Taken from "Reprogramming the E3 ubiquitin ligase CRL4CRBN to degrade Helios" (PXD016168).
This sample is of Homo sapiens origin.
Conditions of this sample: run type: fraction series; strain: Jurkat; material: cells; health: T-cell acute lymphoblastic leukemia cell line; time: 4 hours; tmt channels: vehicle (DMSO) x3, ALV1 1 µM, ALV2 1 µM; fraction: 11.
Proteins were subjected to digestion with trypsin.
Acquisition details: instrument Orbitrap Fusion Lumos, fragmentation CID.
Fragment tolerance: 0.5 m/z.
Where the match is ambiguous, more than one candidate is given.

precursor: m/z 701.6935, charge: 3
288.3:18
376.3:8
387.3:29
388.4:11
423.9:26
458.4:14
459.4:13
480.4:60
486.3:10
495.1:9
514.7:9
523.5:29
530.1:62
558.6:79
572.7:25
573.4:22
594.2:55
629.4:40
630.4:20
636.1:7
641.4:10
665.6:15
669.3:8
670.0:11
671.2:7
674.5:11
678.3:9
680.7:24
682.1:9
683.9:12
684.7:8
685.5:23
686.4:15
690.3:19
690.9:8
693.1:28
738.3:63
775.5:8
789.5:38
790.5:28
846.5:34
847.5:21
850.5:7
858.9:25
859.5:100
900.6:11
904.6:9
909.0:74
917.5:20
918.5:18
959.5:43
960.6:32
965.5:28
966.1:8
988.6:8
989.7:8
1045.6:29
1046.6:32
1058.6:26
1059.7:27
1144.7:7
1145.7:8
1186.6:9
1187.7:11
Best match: [TMT6plex]-QQC[Carbamidomethyl]EAIVGAQC[Carbamidomethyl]GNAVLR
Reliability: 99%
Calculated monoisotopic mass: 2102.0564 Da
Intensity explained: 51%
Protein's organism: Homo sapiens
Order not shown by the fragments: Q1-Q2, C3-E4, G12-N13, L16-R17
Matched peaks:
288.3:18 y2
376.3:8 unassigned
387.3:29 y3
388.4:11 unassigned
423.9:26 unassigned
458.4:14 y4
459.4:13 unassigned
480.4:60 b6 2+
486.3:10 b2
495.1:9 y9 2+
514.7:9 unassigned
523.5:29 y10 2+
530.1:62 b7 2+
558.6:79 b8 2+
572.7:25 unassigned
573.4:22 unassigned
594.2:55 b9 2+
629.4:40 y6
630.4:20 y6 13C
636.1:7 unassigned
641.4:10 unassigned
665.6:15 unassigned
669.3:8 unassigned
670.0:11 unassigned
671.2:7 unassigned
674.5:11 unassigned
678.3:9 unassigned
680.7:24 unassigned
682.1:9 unassigned
683.9:12 unassigned
684.7:8 unassigned
685.5:23 unassigned
686.4:15 unassigned
690.3:19 unassigned
690.9:8 unassigned
693.1:28 unassigned
738.3:63 b11 2+
775.5:8 b4
789.5:38 y7
790.5:28 unassigned
846.5:34 b5
847.5:21 b5 13C
850.5:7 unassigned
858.9:25 unassigned
859.5:100 unassigned
900.6:11 unassigned
904.6:9 unassigned
909.0:74 unassigned
917.5:20 y8
918.5:18 unassigned
959.5:43 b6
960.6:32 b6 13C
965.5:28 unassigned
966.1:8 unassigned
988.6:8 y9
989.7:8 unassigned
1045.6:29 y10
1046.6:32 unassigned
1058.6:26 b7
1059.7:27 unassigned
1144.7:7 y11
1145.7:8 unassigned
1186.6:9 b9
1187.7:11 unassigned